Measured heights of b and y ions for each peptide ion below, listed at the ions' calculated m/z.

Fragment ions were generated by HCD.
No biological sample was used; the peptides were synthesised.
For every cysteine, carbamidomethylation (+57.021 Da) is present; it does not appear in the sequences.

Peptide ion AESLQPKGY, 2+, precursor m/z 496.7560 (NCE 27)
182.08 6 y1
201.09 59 b2
239.10 6 y2
288.12 24 b3
296.66 2 y5 2+
353.20 1 y6 2+
367.20 7 y3
396.72 3 y7 2+
401.20 6 b4
464.25 100 y4
529.26 7 b5
592.31 26 y5
705.39 14 y6
792.43 95 y7
811.43 3 b8
921.47 4 y8

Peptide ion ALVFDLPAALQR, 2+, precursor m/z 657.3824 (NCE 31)
175.12 4 y1
185.13 51 b2
284.20 24 b3
303.18 3 y2
328.20 4 y6 2+
384.74 2 y7 2+
416.26 3 y3
431.27 2 b4
487.30 2 y4
546.29 6 b5
558.34 4 y5
655.39 100 y6
659.38 1 b6
768.47 33 y7
883.50 38 y8
1030.57 57 y9
1129.64 12 y10

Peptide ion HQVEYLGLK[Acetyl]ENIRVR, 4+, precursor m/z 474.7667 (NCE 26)
175.12 1 y1
266.12 5 b2
357.22 1 y8 3+
365.19 4 b3
376.23 4 y9 3+
393.73 3 y6 2+
413.92 4 y10 3+
478.79 16 y7 2+
494.24 18 b4
535.33 10 y8 2+
563.84 100 y9 2+
620.38 12 y10 2+
657.30 33 b5
701.91 3 y11 2+
770.38 2 b6
827.40 2 b7

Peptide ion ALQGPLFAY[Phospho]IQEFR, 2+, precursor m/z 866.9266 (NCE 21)
175.12 5 y1
185.13 9 b2
313.19 25 b3
322.19 9 y2
370.21 19 b4
451.23 11 y3
577.26 2 y8 2+
579.29 8 y4
580.35 19 b6
682.33 31 y10 2+
692.37 10 y5
710.84 49 y11 2+
727.41 23 b7
774.87 100 y12 2+
798.45 10 b8
831.41 8 y13 2+
935.40 23 y6
1006.44 45 y7
1041.48 7 b9
1153.51 37 y8
1266.59 4 y9
1282.62 4 b11
1363.64 29 y10
1411.67 5 b12
1420.67 47 y11
1558.73 3 b13

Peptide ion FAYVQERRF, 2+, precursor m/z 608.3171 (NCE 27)
166.09 1 y1
219.11 8 b2
322.19 3 y2
382.18 8 b3
478.29 18 y3
481.24 2 b4
499.26 3 y7 2+
525.78 10 b8 2+
534.78 100 y8 2+
738.35 5 b6
894.45 2 b7

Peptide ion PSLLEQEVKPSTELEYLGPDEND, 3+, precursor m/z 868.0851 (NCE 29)
185.09 13 b2
248.09 41 y2
298.18 22 b3
411.26 19 b4
540.30 26 b5
589.21 47 y5
646.23 100 y6
668.36 18 b6
759.32 29 y7
776.42 14 b14 2+
797.40 34 b7
840.94 65 b15 2+
896.47 60 b8
979.01 14 b17 2+
1007.52 9 b18 2+
1024.57 23 b9

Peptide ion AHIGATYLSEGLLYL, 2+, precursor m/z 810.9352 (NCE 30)
132.10 4 y1
209.10 11 b2
295.17 100 y2
322.19 9 b3
379.21 3 b4
408.25 5 y3
414.22 4 b8 2+
450.25 8 b5
457.74 4 b9 2+
522.26 3 b10 2+
550.77 34 b11 2+
607.31 14 b12 2+
663.86 4 b13 2+
714.36 15 b7
827.44 34 b8
914.47 11 b9
1043.52 11 b10
1100.54 71 b11
1213.62 79 b12
1299.68 3 y12
1326.71 47 b13
1489.77 2 b14

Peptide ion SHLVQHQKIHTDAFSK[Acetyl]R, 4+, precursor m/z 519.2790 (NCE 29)
175.12 8 y1
225.10 79 b2
290.17 4 y4 2+
338.18 23 b3
345.22 2 y2
351.69 4 b6 2+
403.56 11 b10 3+
415.72 8 b7 2+
432.26 36 y3
433.72 3 y7 2+
437.25 16 b4
458.25 3 y11 3+
475.58 40 b12 3+
499.26 31 b13 3+
502.25 4 y8 2+
503.94 12 y12 3+
558.79 2 y9 2+
565.31 13 b5
579.32 40 y4
579.64 20 y14 3+
604.84 17 b10 2+
617.34 100 y15 3+
622.84 14 y10 2+
650.36 46 y5
663.03 4 y16 3+
686.87 16 y11 2+
702.37 6 b6
748.39 8 b13 2+
755.40 18 y12 2+
765.39 31 y6
819.43 4 y13 2+
866.44 14 y7
1003.50 3 y8

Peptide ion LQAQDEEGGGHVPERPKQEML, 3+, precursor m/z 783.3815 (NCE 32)
132.10 2 y1
242.15 84 b2
263.14 4 y2
313.19 18 b3
441.25 2 b4
520.24 2 y4
556.27 1 b5
561.74 3 b11 2+
564.30 8 y9 2+
613.83 1 y10 2+
682.36 3 y11 2+
710.87 1 y12 2+
739.38 3 y13 2+
745.39 6 y6
767.89 16 y14 2+
832.41 12 y15 2+
850.90 1 b16 2+
896.94 12 y16 2+
901.49 6 y7
954.45 26 y17 2+
1018.48 12 y18 2+
1030.54 2 y8
1054.00 63 y19 2+
1109.02 1 b20 2+
1118.03 3 y20 2+
1127.59 100 y9
1221.55 1 b12
1226.66 13 y10
1363.72 2 y11
1420.74 2 y12
1477.76 2 y13
1534.78 4 y14

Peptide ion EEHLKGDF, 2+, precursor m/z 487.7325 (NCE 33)
166.09 100 y1
259.09 9 b2
281.11 18 y2
358.69 99 y6 2+
396.15 37 b3
405.19 66 b7 2+
423.21 12 y7 2+
466.23 74 y4
509.24 18 b4
579.31 66 y5
694.35 8 b6
716.37 44 y6
809.38 22 b7

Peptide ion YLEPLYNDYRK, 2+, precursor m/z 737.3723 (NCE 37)
147.11 3 y1
277.15 65 b2
303.21 6 y2
406.20 4 b3
429.71 6 y6 2+
466.28 89 y3
486.25 5 y7 2+
503.25 2 b4
534.78 17 y8 2+
581.30 11 y4
695.35 29 y5
858.41 55 y6
971.49 27 y7
1068.55 100 y8
1197.59 19 y9
1310.67 2 y10